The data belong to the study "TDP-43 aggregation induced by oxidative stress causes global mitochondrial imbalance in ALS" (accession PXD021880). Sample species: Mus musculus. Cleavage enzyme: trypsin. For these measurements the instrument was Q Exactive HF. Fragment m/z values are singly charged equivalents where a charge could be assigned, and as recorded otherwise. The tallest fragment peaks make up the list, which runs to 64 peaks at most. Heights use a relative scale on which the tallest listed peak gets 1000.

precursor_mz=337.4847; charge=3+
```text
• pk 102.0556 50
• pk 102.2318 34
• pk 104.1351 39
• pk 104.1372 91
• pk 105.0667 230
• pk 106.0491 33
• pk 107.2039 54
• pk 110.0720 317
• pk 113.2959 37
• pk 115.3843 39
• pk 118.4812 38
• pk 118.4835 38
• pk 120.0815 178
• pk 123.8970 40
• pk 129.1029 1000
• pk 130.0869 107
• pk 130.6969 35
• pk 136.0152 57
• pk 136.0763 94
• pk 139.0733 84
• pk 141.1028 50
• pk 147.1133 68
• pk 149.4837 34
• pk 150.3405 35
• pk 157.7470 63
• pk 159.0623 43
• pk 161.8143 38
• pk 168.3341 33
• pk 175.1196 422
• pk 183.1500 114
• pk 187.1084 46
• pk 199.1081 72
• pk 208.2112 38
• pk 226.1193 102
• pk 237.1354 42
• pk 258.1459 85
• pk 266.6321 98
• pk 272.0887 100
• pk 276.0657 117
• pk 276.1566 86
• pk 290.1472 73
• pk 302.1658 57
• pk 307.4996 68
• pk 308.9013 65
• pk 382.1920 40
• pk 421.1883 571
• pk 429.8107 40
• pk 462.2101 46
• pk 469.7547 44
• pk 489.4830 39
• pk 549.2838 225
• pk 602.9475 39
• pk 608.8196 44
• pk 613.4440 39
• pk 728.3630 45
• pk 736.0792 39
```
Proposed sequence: SC[+57.0215]DVKMDR (prob. 0.99)
Modified residues: carbamidomethylation on C2
Precursor error: +0.2 ppm
Cleavages seen: 6 of 7
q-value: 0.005
From protein: Transcription elongation factor 1 homolog (Elof1, P60003)
Location: 34-41
Species: Mus musculus
Residues the ladder does not order: D3-V4
Peak annotations: 175.1196 [y1 +R]; 290.1472 [y2 +D]; 421.1883 [y3 +M]; 549.2838 [y4 +K]; 382.1920 [y6++ +DV]; 462.2101 [y7++ +C[+57.0215]]; 266.6321 [y4-NH3++]